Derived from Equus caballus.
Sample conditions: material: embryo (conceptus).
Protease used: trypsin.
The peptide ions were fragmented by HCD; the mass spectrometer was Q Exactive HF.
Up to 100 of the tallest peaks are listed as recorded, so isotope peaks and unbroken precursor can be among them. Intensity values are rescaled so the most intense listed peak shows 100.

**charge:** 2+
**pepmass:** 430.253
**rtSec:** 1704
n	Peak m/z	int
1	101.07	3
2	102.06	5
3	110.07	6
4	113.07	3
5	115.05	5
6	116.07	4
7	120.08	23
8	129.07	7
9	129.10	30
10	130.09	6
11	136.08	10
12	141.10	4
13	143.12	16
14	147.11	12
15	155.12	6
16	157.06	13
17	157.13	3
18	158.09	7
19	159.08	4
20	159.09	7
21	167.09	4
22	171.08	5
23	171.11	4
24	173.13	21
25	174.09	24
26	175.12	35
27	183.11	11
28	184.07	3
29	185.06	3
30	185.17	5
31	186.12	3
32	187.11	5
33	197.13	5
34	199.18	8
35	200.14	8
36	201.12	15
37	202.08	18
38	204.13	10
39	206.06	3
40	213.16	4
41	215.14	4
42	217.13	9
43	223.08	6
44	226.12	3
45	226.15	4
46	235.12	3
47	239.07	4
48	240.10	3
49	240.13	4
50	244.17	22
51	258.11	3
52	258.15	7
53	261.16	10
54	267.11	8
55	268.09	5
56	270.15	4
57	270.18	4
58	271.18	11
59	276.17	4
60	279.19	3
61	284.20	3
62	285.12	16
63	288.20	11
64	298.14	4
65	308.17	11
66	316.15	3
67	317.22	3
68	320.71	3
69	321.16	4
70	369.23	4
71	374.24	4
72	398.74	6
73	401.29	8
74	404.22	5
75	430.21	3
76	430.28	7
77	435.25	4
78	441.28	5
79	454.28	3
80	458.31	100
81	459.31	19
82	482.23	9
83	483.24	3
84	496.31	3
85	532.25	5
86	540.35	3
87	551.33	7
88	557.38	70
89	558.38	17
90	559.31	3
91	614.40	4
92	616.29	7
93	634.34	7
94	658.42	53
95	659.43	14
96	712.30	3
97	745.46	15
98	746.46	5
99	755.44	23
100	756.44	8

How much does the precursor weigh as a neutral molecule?
Neutral mass = 2 × (m/z − 1.00728) = 858.491 Da.

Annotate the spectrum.
y1 175.12, y2 288.20, y3 401.29, y4 458.31, y5 557.38, y5(2+) 279.19, y6 658.42, y7 745.46, b2 202.08, y1-NH3 158.09, y2-NH3 271.18, y4-NH3 441.28, y5-NH3 540.35, y6-H2O(2+) 320.71, b2-H2O 184.07, b2-NH3 185.06, b3-H2O 285.12, a2 174.09, int. GL-CO 143.12, int. GL 171.11, int. TV-CO 173.13, int. TV-H2O 183.11, int. TV 201.12, int. TVG-H2O 240.13, int. TVG 258.15, int. VGL 270.18, int. GLI 284.20, y4 13C 459.31, y5 13C 558.38, y6 13C 659.43, y7 13C 746.46

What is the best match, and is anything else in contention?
{"NSTVGLIR": 0.99}